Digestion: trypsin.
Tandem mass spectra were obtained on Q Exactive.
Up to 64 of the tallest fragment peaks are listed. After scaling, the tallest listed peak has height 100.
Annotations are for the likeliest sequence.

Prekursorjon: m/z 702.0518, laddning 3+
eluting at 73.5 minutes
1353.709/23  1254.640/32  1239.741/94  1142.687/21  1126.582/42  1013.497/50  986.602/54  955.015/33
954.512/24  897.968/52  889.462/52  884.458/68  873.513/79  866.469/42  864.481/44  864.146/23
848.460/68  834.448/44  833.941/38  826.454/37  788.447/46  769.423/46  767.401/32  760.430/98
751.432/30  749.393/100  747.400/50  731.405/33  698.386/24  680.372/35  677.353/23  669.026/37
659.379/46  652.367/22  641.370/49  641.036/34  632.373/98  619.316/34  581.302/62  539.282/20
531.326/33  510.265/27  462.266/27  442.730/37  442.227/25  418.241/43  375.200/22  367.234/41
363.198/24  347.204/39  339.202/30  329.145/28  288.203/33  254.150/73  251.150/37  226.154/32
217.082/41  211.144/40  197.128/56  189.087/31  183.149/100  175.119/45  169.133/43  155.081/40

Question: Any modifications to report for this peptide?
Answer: Nope.

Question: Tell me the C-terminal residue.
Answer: Arginine (R)

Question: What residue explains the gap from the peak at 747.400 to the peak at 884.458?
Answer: The residue mass of histidine (H) is 137.059, which matches the gap of 137.058.

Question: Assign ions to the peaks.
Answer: {"175.119": "y1", "363.198": "y3", "462.266": "y4", "632.373": "y6", "747.400": "y7", "884.458": "y8", "442.730": "y8²⁺", "1013.497": "y9", "1126.582": "y10", "1254.640": "y11", "1353.709": "y12", "677.353": "y12²⁺", "769.423": "y14²⁺", "833.941": "y15²⁺", "897.968": "y16²⁺", "954.512": "y17²⁺", "669.026": "y18³⁺", "197.128": "b2", "751.432": "b7", "619.316": "y11-NH3²⁺", "889.462": "y16-NH3²⁺", "169.133": "a2", "329.145": "int. QEA", "339.202": "int. PIQ", "442.227": "int. IQEA", "539.282": "int. PIQEA", "652.367": "int. PIQEAL", "834.448": "y15²⁺+i", "955.015": "y17²⁺+i"}

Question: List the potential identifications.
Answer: VPIQEALVQLEHDGIVSTR (prob. 0.99)
Probably mixed in: HLTSAAVSVPGVLLTQIAATR/3 at m/z 702.41, with b2 251.150, y3 347.204, y4 418.241, b5 510.265, y5 531.326, b6 581.302, y6 659.379, b7 680.372, y7 760.430, b8 767.401, b9 866.469, y8 873.513, y9 986.602, y11 1142.687, y12 1239.741